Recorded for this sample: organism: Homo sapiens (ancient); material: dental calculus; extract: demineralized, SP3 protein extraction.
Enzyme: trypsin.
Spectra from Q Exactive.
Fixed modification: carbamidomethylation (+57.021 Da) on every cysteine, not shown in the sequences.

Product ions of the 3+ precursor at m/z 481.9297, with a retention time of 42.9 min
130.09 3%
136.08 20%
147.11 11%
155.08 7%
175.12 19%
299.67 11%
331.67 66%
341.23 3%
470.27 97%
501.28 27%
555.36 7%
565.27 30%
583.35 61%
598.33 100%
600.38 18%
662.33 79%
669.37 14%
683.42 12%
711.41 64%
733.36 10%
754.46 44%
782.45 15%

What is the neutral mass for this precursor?
1442.767 Da, where the mass equals 3 times (m/z − 1.00728).

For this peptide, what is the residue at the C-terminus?
It is arginine (R).

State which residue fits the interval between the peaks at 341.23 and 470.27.
Peak-to-peak difference 129.04; matches glutamate (E), residue mass 129.04.

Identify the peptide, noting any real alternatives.
RALELQAPGVM(ox)SR - firm, 99%

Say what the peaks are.
155.08 = internal PG; 175.12 = y1; 299.67 = y6-CH4SO++; 331.67 = y6++; 341.23 = b3; 470.27 = b4; 501.28 = y5-CH4SO; 555.36 = a5; 565.27 = y5; 583.35 = b5; 598.33 = y6-CH4SO; 662.33 = y6; 669.37 = y7-CH4SO; 683.42 = a6; 711.41 = b6; 733.36 = y7; 754.46 = a7; 782.45 = b7